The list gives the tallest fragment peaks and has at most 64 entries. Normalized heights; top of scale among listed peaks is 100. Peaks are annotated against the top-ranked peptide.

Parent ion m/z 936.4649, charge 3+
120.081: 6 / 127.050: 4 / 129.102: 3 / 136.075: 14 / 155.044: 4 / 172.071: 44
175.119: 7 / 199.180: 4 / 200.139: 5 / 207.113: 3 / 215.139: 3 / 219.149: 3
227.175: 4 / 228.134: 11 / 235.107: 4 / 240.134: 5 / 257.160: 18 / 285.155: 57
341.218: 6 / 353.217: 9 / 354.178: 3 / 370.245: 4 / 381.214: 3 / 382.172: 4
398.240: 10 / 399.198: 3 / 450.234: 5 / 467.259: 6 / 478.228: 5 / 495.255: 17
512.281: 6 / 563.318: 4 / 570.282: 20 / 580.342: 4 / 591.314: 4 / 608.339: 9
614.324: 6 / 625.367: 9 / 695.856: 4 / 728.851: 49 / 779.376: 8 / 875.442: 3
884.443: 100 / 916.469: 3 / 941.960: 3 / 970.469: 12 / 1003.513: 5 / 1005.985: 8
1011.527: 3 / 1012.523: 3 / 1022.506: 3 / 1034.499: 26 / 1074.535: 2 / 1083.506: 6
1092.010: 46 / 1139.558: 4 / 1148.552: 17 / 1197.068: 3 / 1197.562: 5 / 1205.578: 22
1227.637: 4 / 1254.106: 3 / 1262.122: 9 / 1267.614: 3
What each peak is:
mz,ion
175.119,y1 +R
1139.558,y9
570.282,y9²⁺
728.851,y12²⁺ +PGY
779.376,y13²⁺ +T
884.443,y15²⁺ +PL
941.960,y16²⁺ +D
970.469,y17²⁺ +G
1005.985,y18²⁺ +A
1034.499,y19²⁺ +G
1092.010,y20²⁺ +N[Deamidated]
1148.552,y21²⁺ +L
1205.578,y22²⁺ +N
1262.122,y23²⁺ +L
172.071,b2 +GN
285.155,b3 +I
398.240,b4 +L
512.281,b5 +N
625.367,b6 +L
875.442,y15-H2O²⁺
1083.506,y20-NH3²⁺
1197.068,y22-NH3²⁺
155.044,b2-NH3
381.214,b4-NH3
495.255,b5-NH3
608.339,b6-NH3
257.160,a3
370.245,a4
199.180,IL-CO internal
200.139,NI-CO internal
207.113,YA-CO internal
215.139,LT internal
227.175,IL internal
228.134,NI internal
235.107,YA internal
341.218,NIL internal
136.075,imm. Y
1197.562,y22-NH3²⁺ 13C
Best match: GNILNLN[Deamidated]GAGDPLTPGYPANEYAYRR
Probability: 99%
Competing matches: none
Modified residues: deamidation on N7; Elemental formula: C124H187N35O40; Intensity explained: 84%; Protein: Glutamate carboxypeptidase 2 (FOLH1, Q04609); Protein positions: 256-281; Protein's organism: Homo sapiens; Order not shown by the fragments: G1-N2, P12-L13, P15-Y17, P18-R25

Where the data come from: The sample derives from Homo sapiens. Cleaved with trypsin. Fragmented using HCD.